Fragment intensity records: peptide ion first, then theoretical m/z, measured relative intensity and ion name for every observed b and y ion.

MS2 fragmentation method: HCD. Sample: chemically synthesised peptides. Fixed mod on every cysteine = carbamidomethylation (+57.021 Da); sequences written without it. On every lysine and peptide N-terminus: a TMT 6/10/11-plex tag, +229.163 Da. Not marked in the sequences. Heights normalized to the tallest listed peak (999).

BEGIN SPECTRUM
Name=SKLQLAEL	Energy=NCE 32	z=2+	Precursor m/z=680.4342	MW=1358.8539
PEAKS
moz=261.14; int=20; label=y2
moz=317.20; int=20; label=b1
moz=458.31; int=559; label=b4++
moz=514.85; int=589; label=b5++
moz=550.37; int=759; label=b6++
moz=614.89; int=999; label=b7++
moz=674.46; int=30; label=b2
moz=787.54; int=30; label=b3
moz=915.60; int=50; label=b4
moz=1028.69; int=30; label=b5
moz=1043.67; int=20; label=y7
moz=1099.72; int=30; label=b6
END SPECTRUM

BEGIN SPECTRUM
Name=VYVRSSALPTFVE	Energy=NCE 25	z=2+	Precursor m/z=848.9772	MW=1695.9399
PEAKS
moz=148.06; int=20; label=y1
moz=247.13; int=30; label=y2
moz=329.24; int=90; label=b1
moz=394.20; int=20; label=y3
moz=492.30; int=20; label=b2
moz=553.33; int=90; label=b8++
moz=591.37; int=20; label=b3
moz=592.30; int=240; label=y5
moz=601.86; int=60; label=b9++
moz=652.38; int=100; label=b10++
moz=705.38; int=30; label=y6
moz=725.92; int=519; label=b11++
moz=747.47; int=20; label=b4
moz=775.45; int=999; label=b12++
moz=992.57; int=30; label=b7
moz=1105.66; int=170; label=b8
moz=1303.76; int=20; label=b10
moz=1368.72; int=30; label=y12
moz=1450.83; int=20; label=b11
END SPECTRUM

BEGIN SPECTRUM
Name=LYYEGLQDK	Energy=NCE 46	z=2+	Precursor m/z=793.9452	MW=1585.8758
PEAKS
moz=343.25; int=999; label=b1
moz=376.28; int=440; label=y1
moz=491.30; int=100; label=y2
moz=506.32; int=480; label=b2
moz=619.36; int=50; label=y3
moz=669.38; int=140; label=b3
moz=732.45; int=20; label=y4
moz=789.47; int=40; label=y5
moz=798.42; int=120; label=b4
moz=855.45; int=90; label=b5
END SPECTRUM

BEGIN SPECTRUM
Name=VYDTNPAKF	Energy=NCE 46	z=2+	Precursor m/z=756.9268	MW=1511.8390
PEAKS
moz=329.24; int=669; label=b1
moz=492.30; int=230; label=b2
moz=523.34; int=250; label=y2
moz=594.38; int=100; label=y3
moz=607.33; int=999; label=b3
moz=691.43; int=420; label=y4
moz=708.38; int=200; label=b4
moz=805.48; int=30; label=y5
moz=822.42; int=290; label=b5
moz=906.52; int=40; label=y6
moz=919.47; int=40; label=b6
moz=990.51; int=30; label=b7
moz=1184.61; int=10; label=y8
END SPECTRUM

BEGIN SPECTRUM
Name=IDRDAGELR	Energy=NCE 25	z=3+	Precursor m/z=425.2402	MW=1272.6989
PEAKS
moz=175.12; int=470; label=y1
moz=273.16; int=20; label=y5++
moz=288.20; int=390; label=y2
moz=307.69; int=190; label=b3++
moz=343.25; int=50; label=b1
moz=365.21; int=400; label=b4++
moz=400.73; int=40; label=b5++
moz=408.72; int=649; label=y7++
moz=417.25; int=90; label=y3
moz=429.24; int=90; label=b6++
moz=458.28; int=360; label=b2
moz=466.23; int=50; label=y8++
moz=474.27; int=370; label=y4
moz=493.76; int=999; label=b7++
moz=550.30; int=370; label=b8++
moz=660.33; int=140; label=y6
moz=986.51; int=20; label=b7
END SPECTRUM

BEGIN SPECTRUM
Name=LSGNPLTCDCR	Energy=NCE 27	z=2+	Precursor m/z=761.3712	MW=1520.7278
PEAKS
moz=175.12; int=70; label=y1
moz=335.15; int=999; label=y2
moz=343.25; int=210; label=b1
moz=430.29; int=60; label=b2
moz=450.18; int=20; label=y3
moz=487.31; int=40; label=b3
moz=601.35; int=240; label=b4
moz=610.21; int=20; label=y4
moz=698.40; int=20; label=b5
moz=711.25; int=30; label=y5
moz=811.49; int=80; label=b6
moz=912.54; int=40; label=b7
moz=921.39; int=80; label=y7
moz=1035.43; int=10; label=y8
moz=1072.57; int=10; label=b8
moz=1092.46; int=20; label=y9
moz=1179.49; int=80; label=y10
moz=1187.59; int=180; label=b9
moz=1347.62; int=10; label=b10
END SPECTRUM

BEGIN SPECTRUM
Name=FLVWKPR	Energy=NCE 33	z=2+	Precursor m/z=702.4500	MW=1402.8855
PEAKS
moz=175.12; int=30; label=y1
moz=272.17; int=60; label=y2
moz=377.24; int=999; label=b1
moz=490.32; int=110; label=b2
moz=566.87; int=80; label=b5++
moz=589.39; int=110; label=b3
moz=629.43; int=40; label=y3
moz=775.47; int=30; label=b4
moz=815.51; int=80; label=y4
moz=914.58; int=80; label=y5
moz=1027.66; int=90; label=y6
moz=1132.73; int=20; label=b5
END SPECTRUM

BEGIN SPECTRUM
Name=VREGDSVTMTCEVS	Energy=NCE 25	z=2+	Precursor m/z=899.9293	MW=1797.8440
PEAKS
moz=205.12; int=30; label=y2
moz=329.24; int=60; label=b1
moz=486.77; int=20; label=b7++
moz=494.19; int=30; label=y4
moz=537.29; int=30; label=b8++
moz=595.24; int=30; label=y5
moz=602.81; int=60; label=b9++
moz=653.34; int=90; label=b10++
moz=733.35; int=120; label=b11++
moz=786.43; int=180; label=b5
moz=797.87; int=999; label=b12++
moz=847.41; int=959; label=b13++
moz=972.53; int=70; label=b7
moz=1073.58; int=50; label=b8
moz=1204.62; int=60; label=b9
END SPECTRUM

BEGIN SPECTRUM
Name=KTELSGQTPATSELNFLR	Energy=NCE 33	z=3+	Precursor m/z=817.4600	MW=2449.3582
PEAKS
moz=175.12; int=140; label=y1
moz=288.20; int=30; label=y2
moz=294.22; int=40; label=b1++
moz=344.74; int=40; label=b2++
moz=409.26; int=340; label=b3++
moz=435.27; int=40; label=y3
moz=465.80; int=200; label=b4++
moz=509.32; int=210; label=b5++
moz=537.83; int=180; label=b6++
moz=549.31; int=60; label=y4
moz=574.31; int=180; label=y10++
moz=601.86; int=999; label=b7++
moz=624.83; int=50; label=y11++
moz=652.38; int=869; label=b8++
moz=662.40; int=130; label=y5
moz=688.48; int=10; label=b2
moz=700.91; int=20; label=b9++
moz=736.43; int=100; label=b10++
moz=786.95; int=50; label=b11++
moz=791.44; int=60; label=y6
moz=830.47; int=20; label=b12++
moz=878.47; int=140; label=y7
moz=894.99; int=50; label=b13++
moz=930.60; int=40; label=b4
moz=951.53; int=10; label=b14++
moz=979.52; int=190; label=y8
moz=1008.55; int=20; label=b15++
moz=1017.63; int=40; label=b5
moz=1050.56; int=120; label=y9
moz=1074.66; int=60; label=b6
moz=1138.63; int=30; label=b17++
moz=1147.61; int=819; label=y10
moz=1202.71; int=90; label=b7
moz=1248.66; int=100; label=y11
moz=1303.76; int=70; label=b8
moz=1376.72; int=20; label=y12
moz=1433.74; int=30; label=y13
moz=1520.77; int=30; label=y14
END SPECTRUM

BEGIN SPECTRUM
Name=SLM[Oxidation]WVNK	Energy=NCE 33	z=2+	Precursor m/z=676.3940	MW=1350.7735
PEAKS
moz=317.20; int=749; label=b1
moz=376.28; int=749; label=y1
moz=430.29; int=999; label=b2
moz=490.32; int=999; label=y2
moz=577.32; int=250; label=b3
moz=589.39; int=749; label=y3
moz=775.47; int=500; label=y4
END SPECTRUM

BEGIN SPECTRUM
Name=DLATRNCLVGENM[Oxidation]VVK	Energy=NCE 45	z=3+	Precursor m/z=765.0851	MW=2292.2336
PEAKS
moz=345.20; int=739; label=b1
moz=376.28; int=999; label=y1
moz=393.74; int=110; label=b5++
moz=450.76; int=140; label=b6++
moz=458.28; int=340; label=b2
moz=475.34; int=559; label=y2
moz=529.32; int=519; label=b3
moz=530.77; int=200; label=b7++
moz=574.41; int=240; label=y3
moz=587.32; int=190; label=b8++
moz=630.37; int=260; label=b4
moz=636.85; int=130; label=b9++
moz=665.36; int=150; label=b10++
moz=729.88; int=360; label=b11++
moz=786.47; int=60; label=b5
moz=786.90; int=410; label=b12++
moz=900.51; int=130; label=b6
moz=1060.54; int=40; label=b7
moz=1173.62; int=60; label=b8
moz=1272.69; int=40; label=b9
moz=1329.71; int=40; label=b10
moz=1458.76; int=50; label=b11
moz=1572.80; int=50; label=b12
END SPECTRUM

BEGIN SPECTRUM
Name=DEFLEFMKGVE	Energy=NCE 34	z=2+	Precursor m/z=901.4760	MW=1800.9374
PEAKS
moz=345.20; int=719; label=b1
moz=474.24; int=869; label=b2
moz=621.31; int=709; label=b3
moz=661.41; int=500; label=y4
moz=734.39; int=569; label=b4
moz=749.90; int=949; label=b8++
moz=778.42; int=999; label=b9++
moz=792.45; int=420; label=y5
moz=827.95; int=959; label=b10++
moz=863.43; int=909; label=b5
moz=939.52; int=480; label=y6
moz=1010.50; int=559; label=b6
moz=1068.56; int=390; label=y7
moz=1141.54; int=330; label=b7
moz=1181.64; int=280; label=y8
moz=1328.71; int=220; label=y9
moz=1457.75; int=150; label=y10
END SPECTRUM

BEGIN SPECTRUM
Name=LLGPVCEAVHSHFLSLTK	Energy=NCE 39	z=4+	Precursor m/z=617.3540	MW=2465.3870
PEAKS
moz=343.25; int=130; label=b1
moz=376.28; int=310; label=y1
moz=456.34; int=130; label=b2
moz=477.32; int=579; label=y2
moz=510.61; int=60; label=b12+++
moz=513.36; int=999; label=b3
moz=537.83; int=30; label=y7++
moz=559.63; int=20; label=b13+++
moz=590.41; int=200; label=y3
moz=610.41; int=20; label=b4
moz=649.87; int=50; label=y9++
moz=653.36; int=80; label=b10++
moz=677.44; int=549; label=y4
moz=696.88; int=140; label=b11++
moz=699.41; int=20; label=y10++
moz=709.48; int=330; label=b5
moz=734.93; int=40; label=y11++
moz=765.41; int=170; label=b12++
moz=790.52; int=160; label=y5
moz=799.45; int=20; label=y12++
moz=838.94; int=60; label=b13++
moz=869.51; int=40; label=b6
moz=879.46; int=60; label=y13++
moz=937.59; int=90; label=y6
moz=998.55; int=30; label=b7
moz=1069.59; int=70; label=b8
moz=1074.65; int=40; label=y7
moz=1161.68; int=30; label=y8
moz=1168.66; int=80; label=b9
END SPECTRUM

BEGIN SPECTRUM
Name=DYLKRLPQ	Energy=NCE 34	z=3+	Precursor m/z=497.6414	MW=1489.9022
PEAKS
moz=147.08; int=266; label=y1
moz=244.13; int=999; label=y2
moz=345.20; int=555; label=b1
moz=357.21; int=111; label=y3
moz=435.79; int=67; label=y5++
moz=489.80; int=511; label=b4++
moz=508.26; int=400; label=b2
moz=513.31; int=55; label=y4
moz=567.86; int=133; label=b5++
moz=573.86; int=833; label=y7++
moz=621.34; int=44; label=b3
END SPECTRUM